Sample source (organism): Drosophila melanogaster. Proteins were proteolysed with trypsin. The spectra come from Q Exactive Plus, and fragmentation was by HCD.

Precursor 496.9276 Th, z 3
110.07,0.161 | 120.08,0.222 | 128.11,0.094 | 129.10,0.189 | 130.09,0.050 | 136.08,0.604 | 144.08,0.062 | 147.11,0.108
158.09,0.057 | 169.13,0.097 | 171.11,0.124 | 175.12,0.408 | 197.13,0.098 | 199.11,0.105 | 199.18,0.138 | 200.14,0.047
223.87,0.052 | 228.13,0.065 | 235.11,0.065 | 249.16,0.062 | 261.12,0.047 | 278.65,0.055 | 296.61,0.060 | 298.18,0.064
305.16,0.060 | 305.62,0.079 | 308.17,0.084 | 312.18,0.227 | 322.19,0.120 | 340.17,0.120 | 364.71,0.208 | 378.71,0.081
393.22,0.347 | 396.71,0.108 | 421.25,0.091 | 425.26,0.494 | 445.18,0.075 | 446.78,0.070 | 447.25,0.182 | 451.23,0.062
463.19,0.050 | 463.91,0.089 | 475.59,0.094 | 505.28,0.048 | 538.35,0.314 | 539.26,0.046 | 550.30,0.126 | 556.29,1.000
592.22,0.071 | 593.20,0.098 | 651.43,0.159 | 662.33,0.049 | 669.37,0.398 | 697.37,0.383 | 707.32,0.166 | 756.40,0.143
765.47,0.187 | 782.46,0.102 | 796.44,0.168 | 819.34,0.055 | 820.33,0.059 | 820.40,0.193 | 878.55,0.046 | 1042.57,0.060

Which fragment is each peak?
175.12 [y1], 322.19 [y2], 393.22 [y3], 556.29 [y4], 278.65 [y4^2], 669.37 [y5], 782.46 [y6], 1042.57 [y8], 707.32 [b6], 820.40 [b7], 158.09 [y1-NH3], 305.16 [y2-NH3], 539.26 [y4-NH3], 756.40 [b7-CH4SO], 475.59 [prec-CH4SO^3], 235.11 [int(YA)], 261.12 [int(PY)], 120.08 [imm(F)], 136.08 [imm(Y)]

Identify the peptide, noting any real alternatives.
M(ox)GNKPYLIYAFR
Confidence in the match: confident
Another precursor seems to contribute: TPVFVFER (2+, m/z 497.77): 199.11 [b2], 298.18 [b3], 451.23 [y3], 550.30 [y4], 697.37 [y5], 796.44 [y6]